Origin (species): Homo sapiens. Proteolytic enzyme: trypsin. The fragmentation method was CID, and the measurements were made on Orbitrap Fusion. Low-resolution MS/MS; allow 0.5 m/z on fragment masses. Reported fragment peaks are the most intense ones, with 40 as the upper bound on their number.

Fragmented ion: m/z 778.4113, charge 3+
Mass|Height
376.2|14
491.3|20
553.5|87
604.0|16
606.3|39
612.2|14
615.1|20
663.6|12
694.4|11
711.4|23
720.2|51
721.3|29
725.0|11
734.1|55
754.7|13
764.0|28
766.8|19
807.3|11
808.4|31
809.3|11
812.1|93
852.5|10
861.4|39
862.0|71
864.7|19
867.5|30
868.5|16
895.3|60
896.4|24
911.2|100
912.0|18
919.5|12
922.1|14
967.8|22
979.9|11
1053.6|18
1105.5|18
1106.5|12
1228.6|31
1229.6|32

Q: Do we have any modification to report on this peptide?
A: Yes, report a TMT 6/10/11-plex tag on K19.

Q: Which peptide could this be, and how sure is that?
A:
1. IDGNLVVRPYTPISSDDDK[TMT6plex], probability 0.99

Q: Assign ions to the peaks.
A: y_1 at 376.2, y_2 at 491.3, y_8^2 at 553.5, y_9^2 at 604.0, y_3 at 606.3, b_6 at 612.2, b_11^2 at 615.1, b_12^2 at 663.6, b_7-17 at 694.4, b_7 at 711.4, b_13^2 at 720.2, y_11-18^2 at 725.0, y_11^2 at 734.1, b_15^2 at 807.3, y_5 at 808.4, y_5+i at 809.3, y_12^2 at 812.1, y_13-18^2 at 852.5, y_13^2 at 861.4, b_16^2 at 864.7, b_8 at 867.5, b_8+i at 868.5, y_6 at 895.3, y_6+i at 896.4, y_14^2 at 911.2, b_17^2 at 922.1, y_15^2 at 967.8, b_18^2 at 979.9, y_8 at 1105.5, y_8+i at 1106.5, b_11 at 1228.6

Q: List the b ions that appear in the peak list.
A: b6, b7, b8, b11, b12, b13, b15, b16, b17 and b18.

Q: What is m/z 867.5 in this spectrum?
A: The ion observed at m/z 867.5 is b_8. It represents the first 8 residues (IDGNLVVR), charge 1+.

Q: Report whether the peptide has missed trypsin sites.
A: No missed sites.